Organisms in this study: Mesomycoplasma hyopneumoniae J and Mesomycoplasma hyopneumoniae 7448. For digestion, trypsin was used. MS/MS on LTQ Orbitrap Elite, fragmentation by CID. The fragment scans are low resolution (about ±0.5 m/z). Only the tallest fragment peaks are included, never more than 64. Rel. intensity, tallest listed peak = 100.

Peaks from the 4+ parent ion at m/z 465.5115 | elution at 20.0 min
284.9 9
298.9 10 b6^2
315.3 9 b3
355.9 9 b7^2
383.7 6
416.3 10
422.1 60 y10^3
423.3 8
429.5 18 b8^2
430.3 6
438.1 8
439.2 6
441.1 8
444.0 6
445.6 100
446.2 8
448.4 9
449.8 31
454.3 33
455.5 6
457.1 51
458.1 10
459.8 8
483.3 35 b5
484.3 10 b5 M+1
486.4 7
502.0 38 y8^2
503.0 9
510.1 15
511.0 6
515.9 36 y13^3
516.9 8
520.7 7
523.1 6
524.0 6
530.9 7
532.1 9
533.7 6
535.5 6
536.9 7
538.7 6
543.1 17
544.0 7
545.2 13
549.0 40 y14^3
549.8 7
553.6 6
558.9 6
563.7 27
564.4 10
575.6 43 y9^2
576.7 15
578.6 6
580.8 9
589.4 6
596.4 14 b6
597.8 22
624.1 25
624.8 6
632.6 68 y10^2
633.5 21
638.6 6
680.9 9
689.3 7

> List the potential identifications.
SKVPALNM(ox)LYNSLHKK, 0.95

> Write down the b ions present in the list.
b3, b5, b6, b7 and b8.

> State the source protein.
Small ribosomal subunit protein uS12 (rpsL, Q4AAQ4, Mesomycoplasma hyopneumoniae), residues 19 to 34.

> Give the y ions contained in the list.
y8, y9, y10, y13 and y14.